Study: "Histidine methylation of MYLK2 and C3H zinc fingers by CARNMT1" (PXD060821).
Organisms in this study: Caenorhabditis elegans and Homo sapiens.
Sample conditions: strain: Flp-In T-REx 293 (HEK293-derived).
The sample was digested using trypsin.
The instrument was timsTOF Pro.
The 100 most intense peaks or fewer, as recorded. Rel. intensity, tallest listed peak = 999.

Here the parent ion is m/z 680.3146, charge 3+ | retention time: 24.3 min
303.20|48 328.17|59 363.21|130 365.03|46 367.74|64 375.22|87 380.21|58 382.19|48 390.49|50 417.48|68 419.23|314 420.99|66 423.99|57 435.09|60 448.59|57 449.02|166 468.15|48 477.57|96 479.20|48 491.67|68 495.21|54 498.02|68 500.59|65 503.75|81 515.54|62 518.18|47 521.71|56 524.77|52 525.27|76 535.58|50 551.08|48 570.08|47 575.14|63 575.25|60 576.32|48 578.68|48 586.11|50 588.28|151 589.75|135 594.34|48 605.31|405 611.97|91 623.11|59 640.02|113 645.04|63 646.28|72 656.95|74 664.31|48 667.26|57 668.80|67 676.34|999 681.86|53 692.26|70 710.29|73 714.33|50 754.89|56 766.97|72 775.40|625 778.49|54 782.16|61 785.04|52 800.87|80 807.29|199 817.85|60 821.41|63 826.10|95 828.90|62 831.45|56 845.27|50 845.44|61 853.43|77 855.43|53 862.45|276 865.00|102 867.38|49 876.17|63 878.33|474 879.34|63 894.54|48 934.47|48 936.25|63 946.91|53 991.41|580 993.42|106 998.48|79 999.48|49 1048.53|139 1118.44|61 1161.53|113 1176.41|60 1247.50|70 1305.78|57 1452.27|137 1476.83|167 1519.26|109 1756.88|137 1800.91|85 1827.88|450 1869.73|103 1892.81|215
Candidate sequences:
#1 (pyro)-QEQAHDDAIWSVAWGTNK - 99%
Molecular formula: C90H127N25O30 | Theoretical neutral mass: 2037.9181 Da | Mass error: +1.9 ppm | Matched intensity: 43% | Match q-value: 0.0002 | Source protein: Superkiller complex protein 8 (SKIC8, Q9GZS3) | Location: 11-28 | Precursor neutral mass: 2037.922 Da | Residues whose order the peaks leave open: Q1-D6, G15-N17
Fragment assignments:
mz,ion
419.23,y4
524.77,y9(2+)
588.28,y5-NH3
605.31,y5
676.34,y6
692.26,b6
775.40,y7
807.29,b7
862.45,y8
878.33,b8
879.34,b8 M+1
946.91,b17(2+)
991.41,b9
1048.53,y9
1247.50,b11-NH3
1892.81,b17